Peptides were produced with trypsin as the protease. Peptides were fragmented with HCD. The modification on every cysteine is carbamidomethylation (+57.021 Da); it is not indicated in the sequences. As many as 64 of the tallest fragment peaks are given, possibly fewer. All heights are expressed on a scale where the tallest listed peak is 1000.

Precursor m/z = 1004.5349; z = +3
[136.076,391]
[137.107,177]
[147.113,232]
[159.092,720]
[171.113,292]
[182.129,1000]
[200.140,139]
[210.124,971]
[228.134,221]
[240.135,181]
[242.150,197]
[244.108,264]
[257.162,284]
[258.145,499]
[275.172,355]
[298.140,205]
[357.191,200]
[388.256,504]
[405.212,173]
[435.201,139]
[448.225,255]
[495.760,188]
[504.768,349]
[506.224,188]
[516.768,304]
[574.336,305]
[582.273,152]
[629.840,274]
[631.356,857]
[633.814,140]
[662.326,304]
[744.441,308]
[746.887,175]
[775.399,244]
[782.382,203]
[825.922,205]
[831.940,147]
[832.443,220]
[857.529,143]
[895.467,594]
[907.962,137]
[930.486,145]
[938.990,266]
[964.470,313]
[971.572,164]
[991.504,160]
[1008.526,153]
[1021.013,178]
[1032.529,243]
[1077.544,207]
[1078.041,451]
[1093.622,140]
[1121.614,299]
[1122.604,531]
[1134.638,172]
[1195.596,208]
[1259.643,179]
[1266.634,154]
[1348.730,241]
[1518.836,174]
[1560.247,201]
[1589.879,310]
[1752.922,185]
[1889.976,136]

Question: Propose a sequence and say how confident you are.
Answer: (+42.01)-GKPEAHFSLIHYAGIVDYNIIGWLQK
Probability correct: 99%

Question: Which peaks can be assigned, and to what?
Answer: 210.124 b2-H2O, 631.356 y5, 159.092 immonium W, 1122.604 b10, 388.256 y3, 258.145 y2-NH3, 1078.041 b19 2+, 136.076 immonium Y, 275.172 y2, 1589.879 y14, 744.441 y6, 574.336 y4, 662.326 b6, 171.113 int. GI, 257.162 y2-H2O, 244.108 int. GW, 1348.730 y11, 147.113 y1, 228.134 b2, 832.443 b15 2+, 298.140 int. PEA, 357.191 int. IGW, 242.150 int. LQ, 506.224 int. DYNI, 1752.922 y15, 1259.643 b11, 1021.013 b18 2+, 1518.836 y13, 405.212 int. YAGI, 1134.638 y9, 971.572 y8, 991.504 b9-H2O, 930.486 b17-H2O 2+, 857.529 y7, 435.201 int. PEAH, 200.140 a2, 1889.976 y16

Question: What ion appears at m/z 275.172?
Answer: The signal at m/z 275.172 is annotated y2: the last 2 residues (QK), charge 1+.